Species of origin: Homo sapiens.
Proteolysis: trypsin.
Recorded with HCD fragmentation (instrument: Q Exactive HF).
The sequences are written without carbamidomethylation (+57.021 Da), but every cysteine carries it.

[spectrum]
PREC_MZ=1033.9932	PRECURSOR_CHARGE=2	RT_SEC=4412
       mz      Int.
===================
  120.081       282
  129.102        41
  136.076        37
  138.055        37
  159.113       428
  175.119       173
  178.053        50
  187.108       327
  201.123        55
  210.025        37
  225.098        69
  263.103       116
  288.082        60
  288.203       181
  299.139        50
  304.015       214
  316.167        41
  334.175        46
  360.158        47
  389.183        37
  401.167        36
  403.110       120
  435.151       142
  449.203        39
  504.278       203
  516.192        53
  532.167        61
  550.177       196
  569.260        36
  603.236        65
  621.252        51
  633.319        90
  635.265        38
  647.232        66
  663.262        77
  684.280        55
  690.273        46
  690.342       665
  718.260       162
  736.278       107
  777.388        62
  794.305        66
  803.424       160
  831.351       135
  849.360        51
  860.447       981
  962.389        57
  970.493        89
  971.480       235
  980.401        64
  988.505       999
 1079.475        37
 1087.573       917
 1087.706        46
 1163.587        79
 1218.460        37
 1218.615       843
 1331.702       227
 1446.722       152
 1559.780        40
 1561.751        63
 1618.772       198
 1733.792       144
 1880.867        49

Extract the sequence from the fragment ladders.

Neutral precursor mass: 2065.972 Da, from m/z 1033.9932 at charge 2+.

The y ladder begins at 19.018 (water plus a proton) and is read from the C-terminus:
y1 175.119: +156.101 = R
y2 288.203: +113.084 = L/I
y4 504.278: +216.075 = tentatively D + T, or E + S, order unknown
y5 633.319: +129.041 = E
y6 690.342: +57.023 = G
y7 803.424: +113.082 = L/I
y8 860.447: +57.023 = G
y9 988.505: +128.058 = Q
y10 1087.573: +99.068 = V
y11 1218.615: +131.042 = M
y12 1331.702: +113.087 = L/I
y13 1446.722: +115.020 = D
y14 1561.751: +115.029 = D
y15 1618.772: +57.021 = G
y16 1733.792: +115.020 = D
y17 1880.867: +147.075 = F
What remains between the final y ion and the whole peptide (MH+)? 186.11 = tentatively S + V, order unknown

b ladder, read from the N-terminal end, beginning with a proton (1.007):
b2 187.108: +186.101 = tentatively S + V, order unknown
b3 334.175: +147.067 = F
b4 449.203: +115.028 = D
b6 621.252: +172.049 = tentatively D + G, order unknown
b7 736.278: +115.026 = D
b8 849.360: +113.082 = L/I
b9 980.401: +131.041 = M
b10 1079.475: +99.074 = V

Sequence with mass gaps: [gap 186.101]FDGDDLMVQGLGE[gap 216.075]LR. Leu and Ile weigh the same, so both are written L.

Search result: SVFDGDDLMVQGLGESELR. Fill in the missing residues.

- SV: calculated 186.100, observed 186.101
- SE: calculated 216.075, observed 216.075
The whole peptide comes to 2065.963 Da, against 2065.972 measured.

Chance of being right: 99%
Ion assignments: 120.081: immonium F; 159.113: a2; 175.119: y1; 187.108: b2; 263.103: int. FD; 288.082: int. DGD; 288.203: y2; 316.167: b3-H2O; 334.175: b3; 360.158: int. DLM; 401.167: int. GDDL; 403.110: int. DGDD; 435.151: int. FDGD; 449.203: b4; 504.278: y4; 603.236: b6-H2O; 621.252: b6; 633.319: y5; 690.342: y6; 718.260: b7-H2O; 736.278: b7; 803.424: y7; 831.351: b8-H2O; 849.360: b8; 860.447: y8; 962.389: b9-H2O; 970.493: y9-H2O; 971.480: y9-NH3; 980.401: b9; 988.505: y9; 1079.475: b10; 1087.573: y10; 1218.615: y11; 1331.702: y12; 1446.722: y13; 1561.751: y14; 1618.772: y15; 1733.792: y16; 1880.867: y17